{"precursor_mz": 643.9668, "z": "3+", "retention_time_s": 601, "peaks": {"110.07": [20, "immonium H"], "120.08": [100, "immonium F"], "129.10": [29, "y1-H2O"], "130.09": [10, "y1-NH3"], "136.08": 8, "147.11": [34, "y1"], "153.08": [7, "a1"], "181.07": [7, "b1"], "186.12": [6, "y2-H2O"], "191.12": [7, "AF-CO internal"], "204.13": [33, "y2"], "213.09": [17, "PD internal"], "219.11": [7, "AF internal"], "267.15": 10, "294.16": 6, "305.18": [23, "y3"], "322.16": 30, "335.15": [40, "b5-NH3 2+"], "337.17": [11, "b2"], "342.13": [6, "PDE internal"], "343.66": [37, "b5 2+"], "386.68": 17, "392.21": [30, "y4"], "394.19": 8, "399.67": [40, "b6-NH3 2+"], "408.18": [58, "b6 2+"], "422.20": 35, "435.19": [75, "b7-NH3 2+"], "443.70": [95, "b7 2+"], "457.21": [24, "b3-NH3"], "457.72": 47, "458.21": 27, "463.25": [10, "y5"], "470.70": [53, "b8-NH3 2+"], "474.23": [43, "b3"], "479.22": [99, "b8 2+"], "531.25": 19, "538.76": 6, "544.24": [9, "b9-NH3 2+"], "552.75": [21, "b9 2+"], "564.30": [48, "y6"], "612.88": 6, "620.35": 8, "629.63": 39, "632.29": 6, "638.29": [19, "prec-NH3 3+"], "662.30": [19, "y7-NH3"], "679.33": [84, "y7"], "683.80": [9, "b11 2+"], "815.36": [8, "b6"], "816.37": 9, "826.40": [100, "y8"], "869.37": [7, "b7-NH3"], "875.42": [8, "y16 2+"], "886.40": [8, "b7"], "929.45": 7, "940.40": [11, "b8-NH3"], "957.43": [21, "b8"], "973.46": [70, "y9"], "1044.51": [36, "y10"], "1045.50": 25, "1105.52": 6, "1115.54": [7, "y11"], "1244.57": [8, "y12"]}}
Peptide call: (carb)-HRHPDEAAFFDTASTGK (0.99)
Modified residues: carbamylation on the N-terminus
Theoretical neutral mass: 1928.8765 Da
Intensity explained: 81%
Bonds covered: 15 of 16

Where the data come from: The biological material was derived from Homo sapiens. Digested with trypsin. The fragmentation method was HCD.